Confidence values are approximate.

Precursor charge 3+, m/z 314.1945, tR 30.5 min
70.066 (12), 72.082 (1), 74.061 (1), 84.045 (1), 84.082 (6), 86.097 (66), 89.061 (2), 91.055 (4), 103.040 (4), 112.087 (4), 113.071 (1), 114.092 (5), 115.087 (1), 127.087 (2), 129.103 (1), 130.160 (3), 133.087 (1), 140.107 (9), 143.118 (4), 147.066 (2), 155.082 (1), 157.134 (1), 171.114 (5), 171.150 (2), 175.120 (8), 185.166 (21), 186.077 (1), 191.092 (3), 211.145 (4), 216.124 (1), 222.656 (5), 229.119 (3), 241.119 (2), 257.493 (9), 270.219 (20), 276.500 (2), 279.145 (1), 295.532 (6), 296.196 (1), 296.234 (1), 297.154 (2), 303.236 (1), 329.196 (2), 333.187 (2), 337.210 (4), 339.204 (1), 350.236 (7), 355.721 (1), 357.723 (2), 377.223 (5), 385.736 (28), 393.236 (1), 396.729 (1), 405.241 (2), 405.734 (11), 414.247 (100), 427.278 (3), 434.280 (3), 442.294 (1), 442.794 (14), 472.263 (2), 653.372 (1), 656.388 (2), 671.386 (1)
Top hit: LGPK[+56.0262]RASR
Estimated confidence: 90%
Calculated monoisotopic mass: 939.5614 Da
Mass error: +0.3 ppm
Matched intensity: 64%
Protein match: Small ribosomal subunit protein eS6 (RPS6, P62753)
Residues whose order the peaks leave open: K4-R5, A6-S7
Fragment annotation: y1+ +R = 175.120, y3+ +AS = 333.187, y5++ +K[+56.0262]R = 337.210, y6++ +P = 385.736, y6+++ = 257.493, y7++ +G = 414.247, y7+++ = 276.500, b2+ +LG = 171.114, y4-NH3+ = 472.263, y5-NH3+ = 656.388, y6-NH3++ = 377.223, y7-H2O++ = 405.241, y7-NH3++ = 405.734, b4-H2O+ = 434.280, a2+ = 143.118, int(GP-CO) = 127.087, int(GP) = 155.082, int(GPK[+56.0262]) = 339.204, P immonium = 70.066, L/I immonium = 86.097, R-NH3 immonium = 112.087

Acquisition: The analysed material came from Homo sapiens. Sample conditions: strain: U2OS; material: cells (histone gel bands from total extract). Proteolysis was carried out with trypsin. MS2 spectra: HCD, acquired on Q Exactive HF.